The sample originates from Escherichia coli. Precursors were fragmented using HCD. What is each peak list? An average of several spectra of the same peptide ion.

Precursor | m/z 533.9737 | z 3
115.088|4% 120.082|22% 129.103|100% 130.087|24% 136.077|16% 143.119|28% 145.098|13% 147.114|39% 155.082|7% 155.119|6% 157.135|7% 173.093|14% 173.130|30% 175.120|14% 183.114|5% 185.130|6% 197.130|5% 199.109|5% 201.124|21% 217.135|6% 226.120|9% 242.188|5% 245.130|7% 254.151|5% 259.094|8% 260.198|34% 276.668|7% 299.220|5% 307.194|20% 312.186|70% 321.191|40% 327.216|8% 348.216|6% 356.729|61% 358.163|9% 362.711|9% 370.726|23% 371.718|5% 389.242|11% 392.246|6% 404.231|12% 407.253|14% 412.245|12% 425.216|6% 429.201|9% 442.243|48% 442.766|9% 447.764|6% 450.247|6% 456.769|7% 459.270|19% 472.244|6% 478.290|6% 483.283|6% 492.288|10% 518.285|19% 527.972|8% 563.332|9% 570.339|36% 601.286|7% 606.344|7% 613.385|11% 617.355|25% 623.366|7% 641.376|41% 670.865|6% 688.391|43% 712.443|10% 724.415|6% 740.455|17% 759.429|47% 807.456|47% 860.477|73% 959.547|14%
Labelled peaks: 129.103 -> y1-H2O, 130.087 -> y1-NH3, 145.098 -> int TA-CO, 147.114 -> y1, 155.082 -> int TA-H2O, 173.093 -> int TA, 173.130 -> int VT-CO, 183.114 -> int VT-H2O, 201.124 -> int VT, 242.188 -> y2-H2O, 259.094 -> int EE, 260.198 -> y2, 276.668 -> b5-H2O(2+), 299.220 -> a3, 312.186 -> b6-H2O(2+), 321.191 -> b6(2+), 327.216 -> b3, 358.163 -> int VEE, 370.726 -> b7(2+), 389.242 -> y3, 412.245 -> b8-H2O(2+), 425.216 -> b4-NH3, 429.201 -> int AVEE, 442.243 -> b4, 447.764 -> b9-H2O(2+), 456.769 -> b9(2+), 483.283 -> b10-H2O(2+), 492.288 -> b10(2+), 518.285 -> y4, 527.972 -> p-H2O(3+), 570.339 -> b5, 606.344 -> b12(2+), 613.385 -> a6, 617.355 -> y5, 623.366 -> b6-H2O, 641.376 -> b6, 670.865 -> b13(2+), 688.391 -> y6, 759.429 -> y7, 860.477 -> y8, 959.547 -> y9
Possible peptides:
1) RGIDKAVTAAVEELK, 0.99
Modified residues: none; Bonds covered: 12 of 14; Protein match: Chaperonin GroEL (groEL, P0A6F5); Order not shown by the fragments: R1-I3